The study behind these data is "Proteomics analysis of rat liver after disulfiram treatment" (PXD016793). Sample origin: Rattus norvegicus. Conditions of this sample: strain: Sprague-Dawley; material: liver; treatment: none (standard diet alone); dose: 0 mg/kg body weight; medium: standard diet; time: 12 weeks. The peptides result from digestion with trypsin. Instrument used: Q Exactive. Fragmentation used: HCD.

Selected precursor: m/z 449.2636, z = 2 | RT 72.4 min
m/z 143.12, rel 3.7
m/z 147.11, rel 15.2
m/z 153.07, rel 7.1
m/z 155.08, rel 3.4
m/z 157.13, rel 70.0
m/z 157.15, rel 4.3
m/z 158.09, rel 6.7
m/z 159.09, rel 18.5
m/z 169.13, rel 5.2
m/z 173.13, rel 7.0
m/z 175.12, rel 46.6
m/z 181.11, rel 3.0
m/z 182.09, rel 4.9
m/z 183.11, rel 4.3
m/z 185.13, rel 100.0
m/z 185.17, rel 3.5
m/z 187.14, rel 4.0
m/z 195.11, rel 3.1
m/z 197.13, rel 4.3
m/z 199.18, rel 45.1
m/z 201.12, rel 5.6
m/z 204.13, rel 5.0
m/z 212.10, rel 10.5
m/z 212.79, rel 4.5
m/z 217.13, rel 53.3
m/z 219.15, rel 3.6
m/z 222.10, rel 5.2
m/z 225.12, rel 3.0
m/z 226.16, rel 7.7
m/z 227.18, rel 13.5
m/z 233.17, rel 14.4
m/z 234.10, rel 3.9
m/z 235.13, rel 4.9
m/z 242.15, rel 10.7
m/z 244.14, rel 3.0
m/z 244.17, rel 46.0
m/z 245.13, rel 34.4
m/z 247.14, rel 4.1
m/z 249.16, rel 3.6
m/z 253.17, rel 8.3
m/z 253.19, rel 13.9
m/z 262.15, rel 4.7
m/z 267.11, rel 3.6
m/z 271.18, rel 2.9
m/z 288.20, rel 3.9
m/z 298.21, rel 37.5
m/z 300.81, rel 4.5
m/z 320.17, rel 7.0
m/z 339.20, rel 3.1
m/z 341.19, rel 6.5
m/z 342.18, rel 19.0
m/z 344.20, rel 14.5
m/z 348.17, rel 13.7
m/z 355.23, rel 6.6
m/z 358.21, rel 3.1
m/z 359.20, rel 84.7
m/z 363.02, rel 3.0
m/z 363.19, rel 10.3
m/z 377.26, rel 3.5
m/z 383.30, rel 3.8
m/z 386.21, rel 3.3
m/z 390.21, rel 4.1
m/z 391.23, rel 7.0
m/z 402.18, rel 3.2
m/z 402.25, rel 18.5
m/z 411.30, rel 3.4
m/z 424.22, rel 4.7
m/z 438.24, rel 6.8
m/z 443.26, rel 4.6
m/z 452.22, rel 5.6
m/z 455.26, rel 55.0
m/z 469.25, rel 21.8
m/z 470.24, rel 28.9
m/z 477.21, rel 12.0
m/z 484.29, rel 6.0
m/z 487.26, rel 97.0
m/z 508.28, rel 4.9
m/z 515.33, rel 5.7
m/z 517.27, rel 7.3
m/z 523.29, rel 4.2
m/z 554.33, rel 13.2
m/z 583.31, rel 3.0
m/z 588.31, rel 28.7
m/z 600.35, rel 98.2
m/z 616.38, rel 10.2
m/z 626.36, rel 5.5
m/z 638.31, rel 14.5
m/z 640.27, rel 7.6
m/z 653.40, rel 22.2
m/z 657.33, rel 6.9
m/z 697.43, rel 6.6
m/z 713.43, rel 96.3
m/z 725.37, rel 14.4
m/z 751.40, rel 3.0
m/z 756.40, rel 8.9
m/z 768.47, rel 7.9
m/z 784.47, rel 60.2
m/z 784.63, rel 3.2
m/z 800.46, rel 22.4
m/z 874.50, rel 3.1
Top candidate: PFVVPNPK - 0.99
Molecular formula: C44H68N10O10; Calculated monoisotopic mass: 896.5120 Da; Precursor mass error: +0.7 ppm; Intensity explained: 19%; Bonds covered: 7 of 7; Observed mass: 896.513 Da; Cleavage: one end was not made by the enzyme
Ions assigned:
147.11	y1
217.13	a2
226.16	y2-18
244.17	y2
245.13	b2
344.20	b3
358.21	y3
438.24	y4-17
443.26	b4
455.26	y4
554.33	y5
653.40	y6
800.46	y7